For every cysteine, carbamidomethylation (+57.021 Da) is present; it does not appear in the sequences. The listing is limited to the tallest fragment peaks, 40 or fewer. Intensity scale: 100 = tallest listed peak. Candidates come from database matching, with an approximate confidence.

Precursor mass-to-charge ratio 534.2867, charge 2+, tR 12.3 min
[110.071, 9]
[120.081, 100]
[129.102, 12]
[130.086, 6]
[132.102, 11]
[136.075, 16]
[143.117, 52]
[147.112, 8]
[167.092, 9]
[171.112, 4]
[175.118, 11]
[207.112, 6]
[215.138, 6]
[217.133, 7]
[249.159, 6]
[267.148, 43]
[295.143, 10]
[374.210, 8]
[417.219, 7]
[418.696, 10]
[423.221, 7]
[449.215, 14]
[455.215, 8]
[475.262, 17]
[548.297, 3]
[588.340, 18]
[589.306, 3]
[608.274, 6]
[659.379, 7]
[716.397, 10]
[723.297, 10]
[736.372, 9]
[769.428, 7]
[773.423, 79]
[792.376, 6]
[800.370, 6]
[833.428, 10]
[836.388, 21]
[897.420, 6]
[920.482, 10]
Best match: FFGGAITAAGR [near certain, 99%]
Explained intensity: 53%
Taxon: Dictyostelium discoideum
Measured neutral mass: 1066.559 Da
Stretches of unproven order: A8-G10
Annotated peaks: immonium F at 120.081; y1 at 175.118; internal-IT at 215.138; a2 at 267.148; b2 at 295.143; y4 at 374.210; y5 at 475.262; y6 at 588.340; y7 at 659.379; y8 at 716.397; y9 at 773.423; y10 at 920.482

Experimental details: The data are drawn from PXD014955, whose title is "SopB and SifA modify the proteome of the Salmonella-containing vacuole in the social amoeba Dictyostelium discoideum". Species in the dataset: Dictyostelium discoideum and Salmonella enterica subsp. enterica serovar Typhimurium str. 14028S. Sample conditions: fraction: gel slice 2. Proteolysis was carried out with trypsin. Spectra from Q Exactive, fragmentation method HCD.